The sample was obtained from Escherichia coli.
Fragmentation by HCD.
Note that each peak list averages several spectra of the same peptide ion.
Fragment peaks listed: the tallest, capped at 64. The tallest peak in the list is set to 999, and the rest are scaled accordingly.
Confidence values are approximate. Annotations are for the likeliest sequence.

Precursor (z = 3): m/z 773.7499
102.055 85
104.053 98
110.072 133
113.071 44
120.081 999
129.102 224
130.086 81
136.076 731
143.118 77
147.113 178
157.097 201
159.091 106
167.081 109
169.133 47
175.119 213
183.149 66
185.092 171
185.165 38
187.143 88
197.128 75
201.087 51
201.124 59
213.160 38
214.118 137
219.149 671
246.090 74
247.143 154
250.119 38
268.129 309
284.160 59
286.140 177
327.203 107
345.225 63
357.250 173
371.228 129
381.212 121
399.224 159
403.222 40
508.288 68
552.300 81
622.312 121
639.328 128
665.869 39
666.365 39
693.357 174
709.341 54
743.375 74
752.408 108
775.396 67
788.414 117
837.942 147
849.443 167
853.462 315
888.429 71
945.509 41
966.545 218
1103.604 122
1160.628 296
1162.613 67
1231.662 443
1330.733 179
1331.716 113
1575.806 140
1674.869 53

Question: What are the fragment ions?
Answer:
| m/z | ion |
|---|---|
| 104.053 | immonium M |
| 110.072 | immonium H |
| 120.081 | immonium F |
| 136.076 | immonium Y |
| 157.097 | int(PS-CO) |
| 167.081 | int(PS-H2O) |
| 169.133 | int(VP-CO) |
| 175.119 | y1 |
| 185.092 | int(PS) |
| 185.165 | int(IV-CO) |
| 197.128 | int(VP) |
| 213.160 | int(IV) |
| 214.118 | int(VN) |
| 219.149 | a2 |
| 246.090 | int(NM) |
| 247.143 | b2 |
| 268.129 | int(PST-H2O) |
| 284.160 | int(VPS) |
| 286.140 | int(PST) |
| 327.203 | int(IVN) |
| 345.225 | y3 |
| 399.224 | int(PSTI) |
| 508.288 | y4 |
| 552.300 | y9^2+ |
| 622.312 | y5-NH3 |
| 639.328 | y5 |
| 665.869 | y12^2+ |
| 666.365 | y12^2+ isotope |
| 752.408 | y6 |
| 788.414 | y14^2+ |
| 837.942 | y15^2+ |
| 853.462 | y7 |
| 966.545 | y8 |
| 1103.604 | y9 |
| 1160.628 | y10 |
| 1231.662 | y11 |
| 1330.733 | y12 |
| 1331.716 | y12 isotope |
| 1575.806 | y14 |
| 1674.869 | y15 |

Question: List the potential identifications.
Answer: FVPSTIVNMVAGHLTIMYGLR (99%)

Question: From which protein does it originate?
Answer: 3-oxoacyl-[acyl-carrier-protein] synthase 2 (fabF, P0AAI5), residues 134 to 154.

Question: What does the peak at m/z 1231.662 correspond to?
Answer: The ion y11 accounts for m/z 1231.662: the last 11 residues (AGHLTIMYGLR), charge 1+.

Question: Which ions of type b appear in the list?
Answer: b2.

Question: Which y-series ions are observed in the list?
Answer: y1, y3, y4, y5, y6, y7, y8, y9, y10, y11, y12, y14 and y15.